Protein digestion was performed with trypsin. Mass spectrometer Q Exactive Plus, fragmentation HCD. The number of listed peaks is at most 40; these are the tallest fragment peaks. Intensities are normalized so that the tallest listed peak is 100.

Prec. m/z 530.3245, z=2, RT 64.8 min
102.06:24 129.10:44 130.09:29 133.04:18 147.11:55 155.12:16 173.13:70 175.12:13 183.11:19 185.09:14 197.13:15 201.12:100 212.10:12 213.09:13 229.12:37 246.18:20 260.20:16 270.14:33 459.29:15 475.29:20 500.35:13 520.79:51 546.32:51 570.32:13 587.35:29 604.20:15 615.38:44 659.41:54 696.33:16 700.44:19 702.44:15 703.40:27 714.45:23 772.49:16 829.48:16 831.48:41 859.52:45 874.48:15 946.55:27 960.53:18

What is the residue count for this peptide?
A total of 10 residues.

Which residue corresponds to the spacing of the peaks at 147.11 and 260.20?
Between the peaks lies a gap of 113.09, matching leucine or isoleucine (L/I), for which the residue mass is 113.08.

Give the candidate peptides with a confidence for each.
LSSLLATNIK 99%

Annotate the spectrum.
y(1): 147.11
y(2): 260.20
y(4): 475.29
y(5): 546.32
y(6): 659.41
y(7): 772.49
y(8): 859.52
y(9): 946.55
b(2): 201.12
y(1)-H2O: 129.10
y(1)-NH3: 130.09
b(2)-H2O: 183.11
b(3)-H2O: 270.14
a(2): 173.13
Probable second peptide in the scan: ADC(cam)VDLLVR (2+, m/z 530.78): y(1) 175.12, y(4) 500.35, y(5) 615.38, y(6) 714.45, y(7) 874.48